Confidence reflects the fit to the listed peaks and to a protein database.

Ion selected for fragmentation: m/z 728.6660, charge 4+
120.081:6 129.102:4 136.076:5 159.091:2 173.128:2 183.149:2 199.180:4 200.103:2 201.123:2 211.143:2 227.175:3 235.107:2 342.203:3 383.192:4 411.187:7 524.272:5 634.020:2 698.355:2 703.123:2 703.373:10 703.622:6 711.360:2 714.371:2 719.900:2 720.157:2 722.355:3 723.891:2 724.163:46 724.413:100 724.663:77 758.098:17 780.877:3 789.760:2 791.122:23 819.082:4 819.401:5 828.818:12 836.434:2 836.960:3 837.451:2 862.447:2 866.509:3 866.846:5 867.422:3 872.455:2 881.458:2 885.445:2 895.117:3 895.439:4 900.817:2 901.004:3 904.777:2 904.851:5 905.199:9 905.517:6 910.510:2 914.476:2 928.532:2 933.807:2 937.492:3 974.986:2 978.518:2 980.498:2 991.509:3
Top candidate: QADLLVSSALIKAQELHALTHVNAAGLK [fairly confident, 90%]
Formula: C129H219N37O39 | Monoisotopic mass: 2910.6291 Da | Precursor error: +2.0 ppm | Precursor neutral mass: 2910.635 Da | Stretches of unproven order: S7-I11, A13-L19, T20-K28
What each peak is:
y9	910.510
y16(2+)	836.960
y17(2+)	901.004
y22(3+)	758.098
y23(3+)	791.122
y24(3+)	828.818
y25(3+)	866.509
y26(3+)	904.851
y27(3+)	928.532
b2	200.103
y1-18	129.102
b4-17	411.187
b5-17	524.272
p-18(4+)	724.163
p-17(4+)	724.413
internal LL-28	199.180
internal LL	227.175
internal DLL	342.203
p-17(4+) iso1	724.663
y25(3+) iso1	866.846

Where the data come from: Fragmentation by HCD. No biological sample was used; the peptides were synthesised.